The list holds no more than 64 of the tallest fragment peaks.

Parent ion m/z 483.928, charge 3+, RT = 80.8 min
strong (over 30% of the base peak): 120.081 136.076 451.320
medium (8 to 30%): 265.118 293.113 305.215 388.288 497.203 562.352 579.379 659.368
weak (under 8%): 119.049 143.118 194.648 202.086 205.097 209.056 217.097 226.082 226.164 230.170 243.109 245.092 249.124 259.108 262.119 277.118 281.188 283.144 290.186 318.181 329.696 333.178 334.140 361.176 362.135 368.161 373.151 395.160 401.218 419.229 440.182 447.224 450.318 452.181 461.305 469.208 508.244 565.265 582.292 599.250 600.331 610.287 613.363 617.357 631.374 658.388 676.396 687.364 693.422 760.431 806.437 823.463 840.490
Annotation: 451.320 (y1+ +K(+304.21)), 226.164 (y1++), 579.379 (y2+ +Q), 693.422 (y3+ +N), 840.490 (y4+ +F), 293.113 (b2+ +YE), 440.182 (b3+ +F), 497.203 (b4+ +G), 610.287 (b5+ +I), 562.352 (y2-NH3+), 676.396 (y3-NH3+), 823.463 (y4-NH3+), 265.118 (a2+), 469.208 (a4+), 582.292 (a5+), 205.097 (int(FG)), 243.109 (int(NQ)), 249.124 (int(EF-CO)), 259.108 (int(EF-H2O)), 262.119 (int(FN)), 277.118 (int(EF)), 318.181 (int(FGI)), 334.140 (int(EFG)), 447.224 (int(EFGI)), 120.081 (imm. F), 136.076 (imm. Y), 305.215 (intact tag)
Rank 1: YEFGIFNQK(+304.21)
Match probability: 99%
Could also be: none found
PTMs: a TMTpro tag on K9
Elemental formula: C63[13C]7H101N13[15N]2O18
Bond coverage: 7 of 8
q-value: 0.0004
Measured neutral mass: 1448.762 Da

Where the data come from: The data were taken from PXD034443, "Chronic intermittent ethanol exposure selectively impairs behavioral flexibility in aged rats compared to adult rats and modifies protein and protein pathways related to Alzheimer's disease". Origin (species): Rattus norvegicus. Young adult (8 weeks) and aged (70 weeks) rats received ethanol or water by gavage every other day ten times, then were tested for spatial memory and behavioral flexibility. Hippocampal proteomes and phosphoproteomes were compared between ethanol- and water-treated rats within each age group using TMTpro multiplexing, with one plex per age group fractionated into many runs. Proteins were proteolysed with trypsin. Spectra were acquired on Q Exactive HF.